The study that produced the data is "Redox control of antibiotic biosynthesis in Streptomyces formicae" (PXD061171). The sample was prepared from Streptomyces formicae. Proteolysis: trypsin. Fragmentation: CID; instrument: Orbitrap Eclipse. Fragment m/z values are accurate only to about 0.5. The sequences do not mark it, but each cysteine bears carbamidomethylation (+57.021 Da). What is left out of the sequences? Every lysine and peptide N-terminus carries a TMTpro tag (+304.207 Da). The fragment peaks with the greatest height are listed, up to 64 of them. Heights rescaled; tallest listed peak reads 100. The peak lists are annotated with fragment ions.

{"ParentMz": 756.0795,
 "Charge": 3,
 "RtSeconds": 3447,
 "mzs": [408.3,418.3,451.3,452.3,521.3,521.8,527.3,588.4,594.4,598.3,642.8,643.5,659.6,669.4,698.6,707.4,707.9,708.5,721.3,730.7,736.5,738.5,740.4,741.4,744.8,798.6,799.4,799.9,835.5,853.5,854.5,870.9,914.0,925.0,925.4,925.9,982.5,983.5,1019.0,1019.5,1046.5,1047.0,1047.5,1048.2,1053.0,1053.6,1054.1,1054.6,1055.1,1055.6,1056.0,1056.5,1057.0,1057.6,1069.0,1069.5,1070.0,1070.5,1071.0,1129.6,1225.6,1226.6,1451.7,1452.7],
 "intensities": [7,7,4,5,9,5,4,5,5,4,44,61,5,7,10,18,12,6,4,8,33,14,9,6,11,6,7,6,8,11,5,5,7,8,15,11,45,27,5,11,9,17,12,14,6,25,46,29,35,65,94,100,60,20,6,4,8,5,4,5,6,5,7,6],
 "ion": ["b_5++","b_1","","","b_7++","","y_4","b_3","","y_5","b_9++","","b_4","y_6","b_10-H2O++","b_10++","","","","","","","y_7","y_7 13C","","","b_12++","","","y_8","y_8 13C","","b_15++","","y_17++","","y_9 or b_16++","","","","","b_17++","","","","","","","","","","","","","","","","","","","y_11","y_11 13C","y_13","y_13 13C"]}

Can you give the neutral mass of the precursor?
Applying (m/z − 1.00728) × 3 yields 2265.217 Da.

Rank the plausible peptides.
LGIARPEQDEIAAASHQR (very strong, 99%)

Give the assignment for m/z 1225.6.
The ion at m/z 1225.6 is y_11, corresponding to the last 11 residues (QDEIAAASHQR), charge 1+.

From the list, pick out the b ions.
b1, b3, b4, b5, b7, b9, b10, b12, b15 and b17.

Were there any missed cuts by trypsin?
There are none.

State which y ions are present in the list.
y4, y5, y6, y7, y8, y11, y13 and y17.